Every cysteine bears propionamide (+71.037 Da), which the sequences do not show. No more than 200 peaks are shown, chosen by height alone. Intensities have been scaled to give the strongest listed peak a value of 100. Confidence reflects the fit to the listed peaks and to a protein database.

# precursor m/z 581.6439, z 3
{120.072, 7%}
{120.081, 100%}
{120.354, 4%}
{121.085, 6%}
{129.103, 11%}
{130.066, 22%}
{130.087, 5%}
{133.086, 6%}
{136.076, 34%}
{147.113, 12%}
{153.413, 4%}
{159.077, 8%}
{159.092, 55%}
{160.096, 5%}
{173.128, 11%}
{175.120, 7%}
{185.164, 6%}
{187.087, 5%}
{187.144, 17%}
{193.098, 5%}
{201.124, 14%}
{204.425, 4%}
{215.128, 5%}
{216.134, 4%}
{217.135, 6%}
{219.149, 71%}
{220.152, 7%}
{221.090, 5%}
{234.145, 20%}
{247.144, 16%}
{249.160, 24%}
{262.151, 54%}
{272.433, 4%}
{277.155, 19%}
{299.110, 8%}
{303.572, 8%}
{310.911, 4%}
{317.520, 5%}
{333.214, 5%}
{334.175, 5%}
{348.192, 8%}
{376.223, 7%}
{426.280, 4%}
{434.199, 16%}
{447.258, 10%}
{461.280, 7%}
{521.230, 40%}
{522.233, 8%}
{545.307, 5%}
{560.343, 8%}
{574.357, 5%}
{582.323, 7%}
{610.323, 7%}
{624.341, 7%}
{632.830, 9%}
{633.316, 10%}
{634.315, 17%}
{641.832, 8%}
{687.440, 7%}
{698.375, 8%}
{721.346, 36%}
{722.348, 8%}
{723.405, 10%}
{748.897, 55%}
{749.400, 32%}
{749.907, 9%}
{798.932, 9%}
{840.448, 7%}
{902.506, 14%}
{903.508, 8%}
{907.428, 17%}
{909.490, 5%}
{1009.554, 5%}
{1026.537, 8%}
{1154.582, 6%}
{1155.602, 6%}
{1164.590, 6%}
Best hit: YLVYAILWSLSGDSR
Match probability: 0.99
Molecular formula: C82H123N19O23
Precursor error: +3.4 ppm
Matched intensity: 37%
Bond coverage: 11 of 14
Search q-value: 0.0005
Source protein: Cytoplasmic dynein 1 heavy chain 1 (DYNC1H1, E1BDX8)
Organism: Bos taurus
Annotation:
mz,ion
136.076,imm(Y)
159.092,imm(W)
160.096,imm(W) isotope
175.120,y1
249.160,a2
262.151,y2
277.155,b2
334.175,internal-VYA
348.192,internal-YAI
376.223,b3
434.199,y4
447.258,internal-LVYA
521.230,y5
522.233,y5 isotope
610.323,b5
634.315,y6
721.346,y7
722.348,y7 isotope
723.405,b6
907.428,y8

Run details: Source species: Bos taurus. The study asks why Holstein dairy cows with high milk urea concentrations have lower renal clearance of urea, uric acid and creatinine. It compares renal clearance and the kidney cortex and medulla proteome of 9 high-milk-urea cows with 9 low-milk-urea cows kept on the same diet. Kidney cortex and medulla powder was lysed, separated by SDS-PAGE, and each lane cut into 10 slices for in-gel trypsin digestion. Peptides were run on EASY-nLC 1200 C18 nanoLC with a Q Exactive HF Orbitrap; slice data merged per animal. The digesting enzyme was trypsin. Data were collected on Q Exactive HF.